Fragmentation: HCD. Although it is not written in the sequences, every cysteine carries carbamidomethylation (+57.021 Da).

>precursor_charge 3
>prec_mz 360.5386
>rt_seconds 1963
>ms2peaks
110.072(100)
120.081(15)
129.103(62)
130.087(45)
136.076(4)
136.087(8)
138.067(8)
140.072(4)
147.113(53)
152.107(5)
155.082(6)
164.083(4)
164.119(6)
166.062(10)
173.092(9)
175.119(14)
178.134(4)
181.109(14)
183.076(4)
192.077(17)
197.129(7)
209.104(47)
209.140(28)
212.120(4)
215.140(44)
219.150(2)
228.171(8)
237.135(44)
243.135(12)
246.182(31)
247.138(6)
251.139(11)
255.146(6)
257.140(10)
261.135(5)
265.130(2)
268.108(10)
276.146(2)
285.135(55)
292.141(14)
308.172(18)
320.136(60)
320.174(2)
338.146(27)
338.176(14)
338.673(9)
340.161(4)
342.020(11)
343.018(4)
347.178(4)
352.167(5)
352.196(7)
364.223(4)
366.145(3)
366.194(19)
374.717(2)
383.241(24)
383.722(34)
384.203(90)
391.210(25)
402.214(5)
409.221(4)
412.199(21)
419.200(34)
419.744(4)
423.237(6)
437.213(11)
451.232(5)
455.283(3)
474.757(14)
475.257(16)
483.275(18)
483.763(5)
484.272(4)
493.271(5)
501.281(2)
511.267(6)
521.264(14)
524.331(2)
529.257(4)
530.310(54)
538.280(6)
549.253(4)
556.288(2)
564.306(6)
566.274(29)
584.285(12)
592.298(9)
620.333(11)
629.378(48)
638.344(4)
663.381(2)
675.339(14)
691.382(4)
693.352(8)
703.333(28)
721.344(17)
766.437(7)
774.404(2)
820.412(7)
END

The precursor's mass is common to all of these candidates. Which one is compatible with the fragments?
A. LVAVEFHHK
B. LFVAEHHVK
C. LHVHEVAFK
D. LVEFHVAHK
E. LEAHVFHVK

(E)

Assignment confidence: 99%
Peak labels:
147.113: y1
246.182: y2
383.241: y3
530.310: y4
629.378: y5
766.437: y6
383.722: y6^2+
483.763: y8^2+
243.135: b2
451.232: b4
129.103: y1-18
130.087: y1-17
228.171: y2-18
474.757: y8-18^2+
215.140: a2
423.237: a4
308.172: AHV internal
320.136: EAH-18 internal
338.146: EAH internal
384.203: HVF internal
437.213: EAHV internal
483.275: VFHV internal
521.264: HVFH internal
110.072: imm(H)
120.081: imm(F)
475.257: y8-18^2+ M+1